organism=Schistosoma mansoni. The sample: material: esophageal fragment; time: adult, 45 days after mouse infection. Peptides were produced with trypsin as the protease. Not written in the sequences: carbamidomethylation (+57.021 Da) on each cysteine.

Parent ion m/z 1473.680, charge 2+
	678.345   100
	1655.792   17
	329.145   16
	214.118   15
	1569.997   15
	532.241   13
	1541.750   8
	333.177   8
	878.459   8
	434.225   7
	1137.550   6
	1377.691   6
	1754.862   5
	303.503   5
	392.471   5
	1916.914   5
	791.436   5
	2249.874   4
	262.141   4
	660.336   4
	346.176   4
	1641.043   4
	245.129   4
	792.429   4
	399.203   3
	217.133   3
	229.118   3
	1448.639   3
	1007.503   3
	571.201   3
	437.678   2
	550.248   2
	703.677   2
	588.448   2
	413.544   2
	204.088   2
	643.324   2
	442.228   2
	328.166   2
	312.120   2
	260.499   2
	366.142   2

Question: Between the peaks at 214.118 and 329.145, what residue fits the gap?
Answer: The observed gap, 115.027, agrees with the residue mass of aspartate (D), 115.027.

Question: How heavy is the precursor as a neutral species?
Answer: Multiplying (m/z − 1.00728) by 2 gives a neutral mass of 2945.345 Da.

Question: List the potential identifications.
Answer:
#1 NVDIEDNETYVNYLQEESLPFTADK, probability 99%

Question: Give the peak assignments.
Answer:
ion	m/z
b_2	214.118
internal-PF-CO	217.133
internal-DI	229.118
internal-PF	245.129
y_2	262.141
b_3-NH3	312.120
internal-PFT-H2O	328.166
b_3	329.145
y_3	333.177
internal-PFT	346.176
y_4	434.225
b_4	442.228
internal-PFTAD	532.241
y_6-H2O	660.336
y_6	678.345
y_7	791.436
y_8	878.459
y_9	1007.503
y_12	1377.691
y_16	1916.914

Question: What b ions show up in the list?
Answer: b2, b3 and b4.

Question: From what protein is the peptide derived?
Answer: Erythrocyte membrane protein, putative (A0A5K4F7L8), residues 943 to 967.